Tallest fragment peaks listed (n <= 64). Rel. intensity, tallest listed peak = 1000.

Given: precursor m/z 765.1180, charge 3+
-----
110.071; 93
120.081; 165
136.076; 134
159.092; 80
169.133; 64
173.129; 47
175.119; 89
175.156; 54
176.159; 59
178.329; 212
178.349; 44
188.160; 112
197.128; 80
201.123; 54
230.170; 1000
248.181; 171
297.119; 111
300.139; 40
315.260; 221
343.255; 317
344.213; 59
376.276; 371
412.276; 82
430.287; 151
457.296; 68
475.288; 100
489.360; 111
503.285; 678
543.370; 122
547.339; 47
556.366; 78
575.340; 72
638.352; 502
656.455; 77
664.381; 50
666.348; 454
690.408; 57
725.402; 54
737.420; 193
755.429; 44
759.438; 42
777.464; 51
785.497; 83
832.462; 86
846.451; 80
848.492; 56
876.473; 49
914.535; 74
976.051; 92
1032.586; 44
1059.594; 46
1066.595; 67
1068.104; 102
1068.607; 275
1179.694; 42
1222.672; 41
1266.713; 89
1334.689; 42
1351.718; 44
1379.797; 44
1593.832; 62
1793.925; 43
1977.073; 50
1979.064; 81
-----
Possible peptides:
* (+229.16)-LSLLEELSLAENQLLK(+229.16) + a sodium ion in place of a proton (+21.982 Da) (site open) - 0.90
Protein: Mimecan (OGN, P20774) | Position in protein: 166-181 | Organism: Homo sapiens
Labelled peaks: [(376.276, "y1+"), (489.360, "y2+"), (1179.694, "y8+"), (1266.713, "y9+"), (1379.797, "y10+"), (690.408, "y10++"), (976.051, "y15++"), (343.255, "b1+"), (430.287, "b2+"), (543.370, "b3+"), (656.455, "b4+"), (785.497, "b5+"), (914.535, "b6+"), (412.276, "b2-H2O+"), (315.260, "a1+"), (759.438, "prec-NH3+++"), (230.170, "whole tag")]

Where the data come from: The specimen is from Homo sapiens. Digest: trypsin. Mass spectrometer: TripleTOF 5600. Fragmentation method: HCD.